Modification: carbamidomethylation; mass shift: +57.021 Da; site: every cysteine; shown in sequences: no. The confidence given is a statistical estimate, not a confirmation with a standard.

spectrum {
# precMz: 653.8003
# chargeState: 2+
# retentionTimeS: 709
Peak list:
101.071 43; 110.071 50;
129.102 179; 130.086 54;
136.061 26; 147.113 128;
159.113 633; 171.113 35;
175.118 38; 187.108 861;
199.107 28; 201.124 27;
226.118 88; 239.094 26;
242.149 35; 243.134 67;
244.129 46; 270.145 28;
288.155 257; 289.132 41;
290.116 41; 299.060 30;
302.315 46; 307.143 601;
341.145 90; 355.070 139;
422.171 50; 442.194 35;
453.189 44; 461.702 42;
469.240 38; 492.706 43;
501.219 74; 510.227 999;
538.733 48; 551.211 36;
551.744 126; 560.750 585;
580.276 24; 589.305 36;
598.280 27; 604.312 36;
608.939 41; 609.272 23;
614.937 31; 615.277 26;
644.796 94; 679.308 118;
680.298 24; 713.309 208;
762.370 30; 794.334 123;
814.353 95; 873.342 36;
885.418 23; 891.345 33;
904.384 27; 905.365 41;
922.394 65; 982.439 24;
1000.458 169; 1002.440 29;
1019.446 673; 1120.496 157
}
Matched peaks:
- y1 +K, 147.11
- y2 +C, 307.14
- y3 +D, 422.17
- y4 +E, 551.21
- y5 +K, 679.31
- y6 +D, 794.33
- y7 +Q, 922.39
- y7 2+, 461.70
- y8 +P, 1019.45
- y8 2+, 510.23
- y9 +T, 1120.50
- y9 2+, 560.75
- b2 +SV, 187.11
- b3 +T, 288.16
- b9, 1000.46
- y1-H2O, 129.10
- y1-NH3, 130.09
- y2-H2O, 289.13
- y2-NH3, 290.12
- y7-H2O, 904.38
- y7-NH3, 905.37
- y7-NH3 2+, 453.19
- y8-H2O 2+, 501.22
- y9-H2O 2+, 551.74
- b3-H2O, 270.15
- b9-H2O, 982.44
- a2, 159.11
- precursor-H2O 2+, 644.80
- TP-CO internal, 171.11
- TP internal, 199.11
- VT internal, 201.12
- PQ internal, 226.12
- DK internal, 244.13
- PQD internal, 341.15
- TPQD internal, 442.19
- PQDK internal, 469.24
- PQDKE internal, 598.28
- PQDKED internal, 713.31
- imm(Q), 101.07
Call: SVTPQDKEDCK (almost certain)
Elemental formula: C52H87N15O22S
Calculated monoisotopic mass: 1305.5871 Da
Precursor mass error: -0.8 ppm
Explained intensity: 87%
Cleavages seen: 9 of 10
Neutral mass: 1305.586 Da

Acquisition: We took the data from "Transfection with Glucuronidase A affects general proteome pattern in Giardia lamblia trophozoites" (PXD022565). The sample originates from Giardia duodenalis assemblage B. The peptides result from digestion with trypsin. Spectra were acquired by HCD fragmentation; the instrument was Q Exactive HF.